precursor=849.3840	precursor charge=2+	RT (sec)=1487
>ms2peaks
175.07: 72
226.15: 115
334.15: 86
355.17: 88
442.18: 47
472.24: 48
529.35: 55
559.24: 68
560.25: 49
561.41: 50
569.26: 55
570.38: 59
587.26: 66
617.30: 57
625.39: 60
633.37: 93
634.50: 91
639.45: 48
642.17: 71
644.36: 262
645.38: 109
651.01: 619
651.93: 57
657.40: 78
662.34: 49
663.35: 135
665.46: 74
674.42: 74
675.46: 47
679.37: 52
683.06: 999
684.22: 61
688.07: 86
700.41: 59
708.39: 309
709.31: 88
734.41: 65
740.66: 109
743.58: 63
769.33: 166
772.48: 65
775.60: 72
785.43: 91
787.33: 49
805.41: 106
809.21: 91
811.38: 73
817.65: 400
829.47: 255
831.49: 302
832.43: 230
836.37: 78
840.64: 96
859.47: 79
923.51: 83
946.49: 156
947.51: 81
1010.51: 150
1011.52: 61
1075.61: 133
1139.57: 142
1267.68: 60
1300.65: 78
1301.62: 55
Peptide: FADPQESSKPM[Oxidation]SAMR
Est. probability: 0.50
Other possibilities: FADPQESSKPMSAM[Oxidation]R [0.45]
The site of the modification is ambiguous.
Measured neutral mass: 1696.753 Da
Peak assignments, taking the likeliest candidate: 175.07 [y1], 334.15 [b3], 559.24 [b5], 570.38 [y10(2+)], 683.06 [y12(2+)], 688.07 [b6 or b13-H2O(2+)], 708.39 [y6], 709.31 [y6 isotope], 740.66 [y13(2+)], 836.37 [y7], 840.64 [precursor-H2O(2+)], 923.51 [y8], 1010.51 [y9], 1011.52 [y9 isotope], 1139.57 [y10], 1267.68 [y11]

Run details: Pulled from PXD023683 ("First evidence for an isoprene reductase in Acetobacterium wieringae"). Conditions of this sample: organism: enrichment culture (Acetobacterium wieringae and Comamonas sp.); material: cells; medium: H2/bicarbonate minimal medium; treatment: isoprene; time: 10 days. Digestion protease: trypsin. For these measurements the instrument was Orbitrap Fusion Lumos and fragmentation was done by HCD. MS2 resolution: low (0.5 m/z tolerance).